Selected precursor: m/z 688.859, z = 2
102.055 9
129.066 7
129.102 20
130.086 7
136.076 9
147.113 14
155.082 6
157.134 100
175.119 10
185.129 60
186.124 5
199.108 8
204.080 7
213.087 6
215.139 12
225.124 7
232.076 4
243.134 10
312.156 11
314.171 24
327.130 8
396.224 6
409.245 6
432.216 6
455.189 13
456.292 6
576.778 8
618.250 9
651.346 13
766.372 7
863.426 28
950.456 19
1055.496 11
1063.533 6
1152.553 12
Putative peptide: AIELSPDNQYVK (almost certain)
PTMs: none
Chemical formula: C61H97N15O21
Share of listed intensity explained: 80%
Cleavages seen: 8 of 11
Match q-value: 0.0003
Species: Equus caballus
Neutral mass: 1375.703 Da
Peptide ends: one end was not made by the enzyme
Order taken from the database: A1-I2, N8-Q9, Y10-V11
Ion assignments:
| m/z | ion |
|---|---|
| 157.134 | a2 |
| 185.129 | b2 |
| 863.426 | y7 |
| 314.171 | b3 |
| 129.102 | y1-H2O |
| 950.456 | y8 |
| 147.113 | y1 |
| 651.346 | y5 |
| 455.189 | int(PDNQ) |
| 215.139 | int(IE-CO) |
| 243.134 | int(IE) |
| 102.055 | Imm-E |
| 618.250 | int(PDNQY) |
| 136.076 | Imm-Y |
| 327.130 | int(PDN) |
| 130.086 | y1-NH3 |
| 766.372 | y6 |
| 225.124 | int(IE-H2O) |
| 432.216 | y7 2+ |
| 213.087 | int(PD) |
| 409.245 | y3 |
| 1063.533 | y9 |

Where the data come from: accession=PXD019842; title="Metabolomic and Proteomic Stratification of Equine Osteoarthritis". Sample origin: Equus caballus. Sample details: material: synovial fluid; extract: ProteoMiner depleted. The peptides result from digestion with trypsin. The mass spectrometer used for acquisition was Q Exactive.